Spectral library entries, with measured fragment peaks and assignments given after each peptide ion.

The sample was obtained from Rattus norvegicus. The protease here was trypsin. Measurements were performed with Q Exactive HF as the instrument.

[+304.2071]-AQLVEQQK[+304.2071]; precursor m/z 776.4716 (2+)
110.07=22
138.05=24
173.15=13
230.17=96
232.18=21
233.18=39
305.21=88 <intact tag>
323.23=38
348.26=44 <a1>
376.25=145 <b1>
388.29=38
447.29=19
451.32=134 <y1>
476.32=21 <a2>
504.31=161 <b2>
546.36=32
562.35=20 <y2-NH3>
579.38=89 <y2>
589.40=46 <a3>
617.39=212 <b3>
676.34=12
681.36=12
688.47=28 <a4>
689.43=17 <y3-H2O>
690.41=42 <y3-NH3>
707.44=100 <y3>
716.46=202 <b4>
767.47=20 <p-H2O 2+>
817.51=13 <a5>
818.47=28 <y4-H2O>
819.46=17 <y4-NH3>
836.48=205 <y4>
845.51=173 <b5>
862.53=23
935.55=112 <y5>
945.58=17
973.56=114 <b6>
990.59=26
998.53=14
1020.57=12
1048.63=74 <y6>
1073.63=13 <a7>
1086.59=16
1091.60=16
1101.62=91 <b7>
1119.63=27
1159.67=24 <y7-NH3>
1167.66=29
1176.69=65 <y7>
1231.66=16
1241.71=10
1247.73=55
1319.76=29
1322.77=56
1361.77=16
1373.78=52
1378.79=140
1390.80=431
1395.81=853
1421.81=15
1424.81=10
1534.91=66
1551.94=999 <p>
Assignment confidence: 99%

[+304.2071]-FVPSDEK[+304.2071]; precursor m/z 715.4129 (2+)
110.07=55
120.08=18 <imm(F)>
136.08=16
155.08=24
173.15=19
175.12=21
179.17=15
230.17=159
231.06=13
232.18=41
233.18=58
245.08=16 <int(DE)>
247.07=11
248.19=18
300.12=10 <int(PSD)>
305.21=158 <intact tag>
323.23=75
346.09=22
348.26=11
360.10=21
362.10=19
388.29=61
424.29=145 <a1>
429.16=16 <int(PSDE)>
440.24=14 <y5 2+>
440.28=15
451.28=12
451.32=224 <y1>
452.28=624 <b1>
461.31=11
475.13=26
477.13=27
523.36=125 <a2>
538.35=108
550.35=12
551.35=551 <b2>
562.35=28 <y2-H2O>
564.40=12
575.27=22
580.36=218 <y2>
605.39=23
606.17=19
647.30=20
650.31=27
683.42=17
695.39=58 <y3>
706.41=24 <p-H2O 2+>
718.34=33
719.34=88
722.35=34
723.35=36
724.36=87
724.43=171
735.44=29 <b4>
782.42=58 <y4>
792.41=12
818.41=14
821.42=18
823.42=23
824.50=18
850.46=159 <b5>
861.46=40 <y5-H2O>
878.47=16
879.47=999 <y5>
951.51=10 <a6>
955.49=37
960.53=10 <y6-H2O>
972.52=28
978.54=172 <y6>
979.50=55 <b6>
997.52=25
1043.53=14
1045.53=13
1083.55=50
1125.61=70
1197.65=41
1200.66=71
1251.67=31
1256.68=83
1268.68=489
1272.80=14
1273.70=889
1298.68=27
1331.87=15
1429.82=961 <p>
Assignment confidence: 99%

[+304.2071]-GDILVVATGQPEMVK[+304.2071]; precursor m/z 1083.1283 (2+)
110.07=51
138.06=84
168.07=31
173.15=16
186.08=21
204.09=53
227.10=38 <int(PE)>
230.17=140
232.18=34
233.18=54
274.09=21
287.13=15 <int(TGQ)>
305.21=102 <intact tag>
322.19=19
323.22=28
358.14=33 <int(PEM)>
362.24=45 <b1>
388.29=33
424.29=16
433.27=16
450.32=31
451.32=505 <y1>
457.21=19 <int(PEMV)>
476.26=19
477.26=403 <b2>
534.32=20
550.39=178 <y2>
562.35=50 <a3>
564.33=18
564.40=22
589.34=16
590.35=353 <b3>
603.32=17
647.41=21
675.44=68 <a4>
681.43=199 <y3>
702.43=31
703.43=731 <b4>
708.46=19
747.39=23
750.40=24
752.41=27
774.51=77 <a5>
801.50=39
802.50=870 <b5>
810.47=23 <y4>
814.38=18
818.47=19
871.50=18
873.57=31 <a6>
887.55=17
889.51=22 <y5-H2O>
900.57=27
901.57=616 <b6>
906.52=50
907.52=999 <y5>
918.59=39
960.48=16
972.61=324 <b7>
1017.57=23 <y6-H2O>
1018.56=51 <y6-NH3>
1029.63=17
1034.59=51
1037.53=24
1055.64=43 <b8-H2O>
1072.65=130
1074.13=41 <p-H2O 2+>
1074.61=27 <p-NH3 2+>
1075.57=16 <y7-NH3>
1092.61=222 <y7>
1104.55=26
1109.57=25
1112.66=56 <b9-H2O>
1130.68=64 <b9>
1147.70=111
1193.65=232 <y8>
1203.62=16
1230.74=46 <a10>
1240.72=20 <b10-H2O>
1246.68=32 <y9-H2O>
1247.67=24 <y9-NH3>
1258.73=306 <b10>
1264.69=330 <y9>
1345.75=15 <y10-H2O>
1363.76=238 <y10>
1462.83=106 <y11>
1484.83=42 <b12>
1575.91=65 <y12>
1615.87=29 <b13>
1688.99=34 <y13>
1714.94=44 <b14>
1936.09=17
1987.10=15
1991.13=18
2004.12=190
2008.13=51
2009.13=173
2101.15=52
2164.25=668
2399.29=16
Assignment confidence: 99%

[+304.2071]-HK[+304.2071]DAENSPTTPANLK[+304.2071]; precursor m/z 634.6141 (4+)
141.10=122 <int(PA-CO)>
169.10=117 <int(PA)>
171.11=28 <int(PT-CO)>
181.10=68 <int(PT-H2O)>
185.09=30 <int(SP)>
199.11=30 <int(PT)>
200.14=39
230.17=47
233.18=34
238.12=22
254.15=15
255.14=14
264.13=41
268.13=18
270.14=14 <int(TPA)>
282.14=49
283.14=144 <int(PAN)>
284.12=19
305.21=56 <intact tag>
368.23=35
388.29=47
396.22=28 <int(PANL)>
442.27=40 <b1>
450.32=18
451.32=634 <y1>
452.25=16
461.30=16
564.40=244 <y2>
574.39=29
644.39=16
661.42=58 <y3-NH3>
678.45=361 <y3>
689.41=30
732.46=56 <y4-NH3>
749.48=198 <y4>
760.45=54
822.45=19
829.51=143 <y5-NH3>
846.54=538 <y5>
874.58=55 <b2>
930.56=16 <y6-NH3>
947.59=35 <y6>
989.60=285 <b3>
1029.55=29
1033.56=16
1060.64=141 <b4>
1143.59=44
1147.60=36
1161.69=56 <a5>
1184.61=14
1189.68=339 <b5>
1206.71=22
1212.61=30
1216.62=37
1230.62=72
1234.64=42
1275.73=51 <a6>
1285.71=47 <b6-H2O>
1303.73=664 <b6>
1328.75=28 <y10-H2O>
1345.74=17
1345.76=44
1354.74=40
1355.72=23
1362.76=325 <a7>
1372.75=608 <b7-H2O>
1390.76=999 <b7>
1410.71=35
1414.72=21
1428.72=24
1442.79=34
1459.81=14 <a8>
1469.79=34
1469.80=26 <b8-H2O>
1484.75=20
1487.81=99 <b8>
1489.76=20
1493.74=17
1497.76=20
1511.76=26
1515.77=17
1529.77=14
1544.84=61
1552.82=105
1560.86=66 <a9>
1570.85=339 <b9-H2O>
1588.86=234 <b9>
1601.86=18
1617.89=17
1627.87=123
1635.87=44
1645.88=100
1653.88=219
1661.91=87 <a10>
1671.89=290 <b10-H2O>
1689.91=96 <b10>
1722.94=23
1750.94=22
1768.95=17 <b11-H2O>
1857.99=44 <b12>
Assignment confidence: 99%